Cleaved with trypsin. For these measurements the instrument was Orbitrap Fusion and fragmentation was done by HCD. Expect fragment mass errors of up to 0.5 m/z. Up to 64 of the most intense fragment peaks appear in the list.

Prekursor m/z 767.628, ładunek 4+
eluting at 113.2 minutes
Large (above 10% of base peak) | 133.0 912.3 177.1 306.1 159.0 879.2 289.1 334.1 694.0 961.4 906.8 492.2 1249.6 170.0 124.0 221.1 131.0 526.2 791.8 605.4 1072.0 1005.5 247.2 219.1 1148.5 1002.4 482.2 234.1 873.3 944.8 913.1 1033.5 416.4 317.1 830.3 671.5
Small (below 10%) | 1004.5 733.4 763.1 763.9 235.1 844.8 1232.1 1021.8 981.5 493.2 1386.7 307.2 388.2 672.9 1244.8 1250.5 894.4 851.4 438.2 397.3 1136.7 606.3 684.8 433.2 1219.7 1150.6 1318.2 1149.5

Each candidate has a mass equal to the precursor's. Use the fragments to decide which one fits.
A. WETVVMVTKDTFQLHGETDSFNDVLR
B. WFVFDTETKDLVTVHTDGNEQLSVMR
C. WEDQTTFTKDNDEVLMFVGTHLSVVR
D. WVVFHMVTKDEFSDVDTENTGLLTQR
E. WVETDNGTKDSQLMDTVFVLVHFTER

B, which is WFVFDTETKDLVTVHTDGNEQLSVMR. Looking at matched b and y ions, we get 5 for A, 22 for B, 5 for C, 4 for D and 4 for E.

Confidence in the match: very high
Fragment ions:
y2+	306.1
y4+	492.2
y5+	605.4
y6+	733.4
y9+	1033.5
y10+	1148.5
y11+	1249.6
y12+	1386.7
y12++	694.0
y18++	1021.8
y19++	1072.0
y20++	1136.7
y22++	1244.8
y22+++	830.3
y23++	1318.2
y23+++	879.2
y24+++	912.3
y25+++	961.4
b2+	334.1
b3+	433.2
b21++	1232.1
y2-NH3+	289.1
y3-NH3+	388.2
b13++ or y21+++	791.8
parent-H2O++++	763.1
W immonium	159.0
y4+ M+1	493.2
y5+ M+1	606.3
y10+ M+1	1149.5
y11+ M+1	1250.5